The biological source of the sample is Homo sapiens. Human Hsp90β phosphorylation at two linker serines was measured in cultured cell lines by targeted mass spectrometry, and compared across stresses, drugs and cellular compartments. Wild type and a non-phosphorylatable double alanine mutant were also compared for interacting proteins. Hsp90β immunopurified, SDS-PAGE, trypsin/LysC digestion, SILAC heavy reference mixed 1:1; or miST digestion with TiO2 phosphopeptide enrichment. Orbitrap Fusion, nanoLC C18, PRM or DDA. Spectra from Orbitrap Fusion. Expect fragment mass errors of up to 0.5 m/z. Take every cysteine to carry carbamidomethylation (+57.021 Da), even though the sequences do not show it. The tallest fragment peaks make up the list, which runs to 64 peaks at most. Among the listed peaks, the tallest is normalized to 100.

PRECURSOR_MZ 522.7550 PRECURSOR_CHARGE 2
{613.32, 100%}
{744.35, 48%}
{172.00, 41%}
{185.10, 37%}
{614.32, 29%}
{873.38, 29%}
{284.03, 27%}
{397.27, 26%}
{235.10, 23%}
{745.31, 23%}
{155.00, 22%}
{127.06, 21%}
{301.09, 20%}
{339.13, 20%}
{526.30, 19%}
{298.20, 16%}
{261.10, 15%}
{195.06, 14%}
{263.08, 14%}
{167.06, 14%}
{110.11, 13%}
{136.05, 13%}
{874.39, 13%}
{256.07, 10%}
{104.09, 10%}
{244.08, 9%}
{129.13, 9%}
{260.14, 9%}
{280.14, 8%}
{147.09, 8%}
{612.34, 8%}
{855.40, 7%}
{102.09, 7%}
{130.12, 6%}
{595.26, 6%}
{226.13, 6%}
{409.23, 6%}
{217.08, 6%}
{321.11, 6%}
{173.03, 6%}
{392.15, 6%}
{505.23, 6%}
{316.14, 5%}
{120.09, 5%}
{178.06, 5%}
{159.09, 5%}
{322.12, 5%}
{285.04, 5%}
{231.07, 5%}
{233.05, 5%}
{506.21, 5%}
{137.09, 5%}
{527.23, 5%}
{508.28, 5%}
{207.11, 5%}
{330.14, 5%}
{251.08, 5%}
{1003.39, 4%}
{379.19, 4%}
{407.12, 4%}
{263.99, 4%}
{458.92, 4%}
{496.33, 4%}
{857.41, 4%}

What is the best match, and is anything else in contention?
GNEMSEVLR[+10.0083] [99%]

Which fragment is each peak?
104.09 is imm M; 155.00 is b(2)-NH3; 167.06 is y(1)-H2O; 172.00 is b(2); 185.10 is y(1); 280.14 is y(2)-H2O; 284.03 is b(3)-NH3; 298.20 is y(2); 301.09 is b(3); 379.19 is y(3)-H2O; 397.27 is y(3); 508.28 is y(4)-H2O; 526.30 is y(4); 527.23 is y(4) iso1; 595.26 is y(5)-H2O; 613.32 is y(5); 614.32 is y(5) iso1; 744.35 is y(6); 745.31 is y(6) iso1; 855.40 is y(7)-H2O; 873.38 is y(7); 874.39 is y(7) iso1

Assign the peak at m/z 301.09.
The ion at m/z 301.09 is b(3), corresponding to the first 3 residues (GNE), charge 1+.

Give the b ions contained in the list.
b2 and b3.

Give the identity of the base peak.
m/z 613.32 is labelled y(5), which refers to the last 5 residues (SEVLR), charge 1+.

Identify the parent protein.
V-type proton ATPase catalytic subunit A (ATP6V1A, P38606), residues 281 to 289.